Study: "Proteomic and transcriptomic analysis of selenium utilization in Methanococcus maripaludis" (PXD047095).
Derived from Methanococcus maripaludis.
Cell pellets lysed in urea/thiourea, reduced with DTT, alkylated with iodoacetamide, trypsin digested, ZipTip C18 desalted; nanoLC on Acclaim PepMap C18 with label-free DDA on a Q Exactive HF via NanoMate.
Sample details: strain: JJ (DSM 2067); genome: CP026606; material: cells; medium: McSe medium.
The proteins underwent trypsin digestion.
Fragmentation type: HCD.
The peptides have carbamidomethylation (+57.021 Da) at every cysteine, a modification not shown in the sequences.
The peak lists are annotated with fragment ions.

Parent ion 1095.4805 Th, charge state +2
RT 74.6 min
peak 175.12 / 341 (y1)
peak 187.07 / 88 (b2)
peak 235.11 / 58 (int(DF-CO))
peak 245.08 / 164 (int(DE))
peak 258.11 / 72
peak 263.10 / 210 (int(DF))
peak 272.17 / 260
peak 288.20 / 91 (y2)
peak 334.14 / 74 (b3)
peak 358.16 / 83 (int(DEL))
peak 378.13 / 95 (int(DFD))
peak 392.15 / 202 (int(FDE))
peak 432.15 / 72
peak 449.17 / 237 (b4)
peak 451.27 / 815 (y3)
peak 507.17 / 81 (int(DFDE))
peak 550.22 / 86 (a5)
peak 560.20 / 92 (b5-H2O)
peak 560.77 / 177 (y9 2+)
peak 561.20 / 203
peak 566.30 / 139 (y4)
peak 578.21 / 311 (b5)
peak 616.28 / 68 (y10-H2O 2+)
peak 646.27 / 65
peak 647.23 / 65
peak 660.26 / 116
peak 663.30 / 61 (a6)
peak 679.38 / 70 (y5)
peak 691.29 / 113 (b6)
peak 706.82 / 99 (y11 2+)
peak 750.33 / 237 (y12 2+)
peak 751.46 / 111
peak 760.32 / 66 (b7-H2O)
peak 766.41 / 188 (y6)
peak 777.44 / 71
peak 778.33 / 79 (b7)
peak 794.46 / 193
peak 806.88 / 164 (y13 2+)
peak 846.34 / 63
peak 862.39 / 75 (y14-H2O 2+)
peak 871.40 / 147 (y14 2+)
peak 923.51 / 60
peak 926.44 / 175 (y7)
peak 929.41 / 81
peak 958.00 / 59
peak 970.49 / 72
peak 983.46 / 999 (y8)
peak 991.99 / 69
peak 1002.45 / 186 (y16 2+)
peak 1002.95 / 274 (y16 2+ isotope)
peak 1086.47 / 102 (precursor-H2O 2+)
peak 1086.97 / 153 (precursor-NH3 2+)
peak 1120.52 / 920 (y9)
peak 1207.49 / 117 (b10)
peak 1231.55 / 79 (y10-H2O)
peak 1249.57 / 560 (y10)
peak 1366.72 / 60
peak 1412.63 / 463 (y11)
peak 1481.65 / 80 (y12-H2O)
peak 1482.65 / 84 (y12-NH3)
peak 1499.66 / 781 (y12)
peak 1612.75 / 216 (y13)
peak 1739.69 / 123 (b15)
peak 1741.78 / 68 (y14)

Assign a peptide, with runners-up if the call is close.
1) ADFDELSYEHGCSLDYLR	99%